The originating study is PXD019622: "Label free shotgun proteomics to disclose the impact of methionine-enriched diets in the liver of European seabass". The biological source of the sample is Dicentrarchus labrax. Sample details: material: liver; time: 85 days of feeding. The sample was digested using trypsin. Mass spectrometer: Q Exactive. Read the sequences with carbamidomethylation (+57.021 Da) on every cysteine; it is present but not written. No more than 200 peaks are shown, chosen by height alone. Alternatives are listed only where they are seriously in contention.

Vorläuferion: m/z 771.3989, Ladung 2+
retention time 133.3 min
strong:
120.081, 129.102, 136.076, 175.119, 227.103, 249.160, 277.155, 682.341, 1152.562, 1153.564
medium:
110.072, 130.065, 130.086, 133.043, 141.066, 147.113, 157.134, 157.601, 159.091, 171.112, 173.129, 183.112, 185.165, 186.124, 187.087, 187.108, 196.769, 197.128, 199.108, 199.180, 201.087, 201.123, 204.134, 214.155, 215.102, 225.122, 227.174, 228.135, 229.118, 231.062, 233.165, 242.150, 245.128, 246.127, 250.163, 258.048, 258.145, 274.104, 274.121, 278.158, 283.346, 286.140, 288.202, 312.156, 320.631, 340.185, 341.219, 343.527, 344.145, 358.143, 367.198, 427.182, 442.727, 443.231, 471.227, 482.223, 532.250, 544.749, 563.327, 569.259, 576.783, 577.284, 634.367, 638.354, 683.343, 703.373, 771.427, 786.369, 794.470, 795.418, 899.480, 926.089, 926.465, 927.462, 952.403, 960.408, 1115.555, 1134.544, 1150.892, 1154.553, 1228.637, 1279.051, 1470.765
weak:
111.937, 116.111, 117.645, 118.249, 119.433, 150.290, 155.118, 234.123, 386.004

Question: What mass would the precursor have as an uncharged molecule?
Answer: 1540.783 Da, found by subtracting 1.00728 from the m/z and multiplying the difference by 2.

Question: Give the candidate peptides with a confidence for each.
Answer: YLLPEMIISDYGK
ID confidence: very strong, 99%

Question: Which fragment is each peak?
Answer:
* 147.113 = y(1)
* 204.134 = y(2)
* 367.198 = y(3)
* 482.223 = y(4)
* 569.259 = y(5)
* 682.341 = y(6)
* 795.418 = y(7)
* 926.465 = y(8)
* 1152.562 = y(10)
* 576.783 = y(10)^2
* 277.155 = b(2)
* 129.102 = y(1)-H2O
* 130.086 = y(1)-NH3
* 186.124 = y(2)-H2O
* 187.108 = y(2)-NH3
* 1134.544 = y(10)-H2O
* 249.160 = a(2)
* 173.129 = IS-CO internal
* 183.112 = IS-H2O internal
* 199.108 = PE-CO internal
* 199.180 = LL-CO internal
* 201.123 = IS internal
* 227.103 = PE internal
* 227.174 = LL internal
* 340.185 = LPE internal
* 358.143 = PEM internal
* 471.227 = LPEM internal
* 136.076 = Imm-Y
* 250.163 = a(2) M+1
* 278.158 = b(2) M+1
* 577.284 = y(10)^2 M+1
* 683.343 = y(6) M+1
* 927.462 = y(8) M+1
* 1153.564 = y(10) M+1

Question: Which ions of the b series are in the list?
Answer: b2.

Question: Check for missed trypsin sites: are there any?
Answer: No.

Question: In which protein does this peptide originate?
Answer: protein-serine/threonine phosphatase (ctdsplb, A0A8P4G119), residues 95 to 107.

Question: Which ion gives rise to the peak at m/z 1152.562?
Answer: That peak, m/z 1152.562, is y(10): the last 10 residues (PEMIISDYGK), charge 1+.